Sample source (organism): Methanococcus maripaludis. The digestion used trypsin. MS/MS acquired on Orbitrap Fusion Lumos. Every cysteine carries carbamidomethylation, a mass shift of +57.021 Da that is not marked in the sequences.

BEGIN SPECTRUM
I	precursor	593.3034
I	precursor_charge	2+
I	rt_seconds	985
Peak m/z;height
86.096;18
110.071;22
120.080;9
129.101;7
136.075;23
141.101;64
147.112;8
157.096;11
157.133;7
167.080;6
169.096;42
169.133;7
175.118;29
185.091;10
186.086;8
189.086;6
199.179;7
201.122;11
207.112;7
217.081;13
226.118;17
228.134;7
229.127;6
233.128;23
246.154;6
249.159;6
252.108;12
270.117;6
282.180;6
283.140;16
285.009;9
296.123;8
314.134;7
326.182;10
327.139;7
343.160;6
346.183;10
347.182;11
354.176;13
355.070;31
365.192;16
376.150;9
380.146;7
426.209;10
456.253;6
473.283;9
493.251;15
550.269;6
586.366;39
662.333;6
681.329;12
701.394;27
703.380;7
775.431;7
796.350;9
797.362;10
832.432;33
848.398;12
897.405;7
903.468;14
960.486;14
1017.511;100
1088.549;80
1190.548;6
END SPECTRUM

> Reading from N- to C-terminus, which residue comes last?
Residue: arginine (R).

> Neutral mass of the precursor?
Take the m/z, subtract 1.00728, multiply what remains by 2, and you get 1184.592 Da.

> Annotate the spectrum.
1017.511 -> y10, 1088.549 -> y11, 141.101 -> a2, 169.096 -> b2, 586.366 -> y5, 832.432 -> y7, 175.118 -> y1, 701.394 -> y6, 86.096 -> immonium L/I, 226.118 -> b3, 283.140 -> b4, 960.486 -> y9, 903.468 -> y8, 354.176 -> b5, 326.182 -> a5, 473.283 -> y4, 186.086 -> internal-AGG, 228.134 -> internal-LN, 229.127 -> y2-NH3, 456.253 -> y4-NH3, 343.160 -> internal-DLN, 246.154 -> y2

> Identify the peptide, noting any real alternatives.
PAGGAMDLNLAR
Certainty: 99%
Alternative assignments: none in contention

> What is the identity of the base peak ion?
The identity of the m/z 1017.511 peak is y10: the last 10 residues (GGAMDLNLAR), charge 1+.

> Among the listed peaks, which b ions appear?
b2, b3, b4 and b5.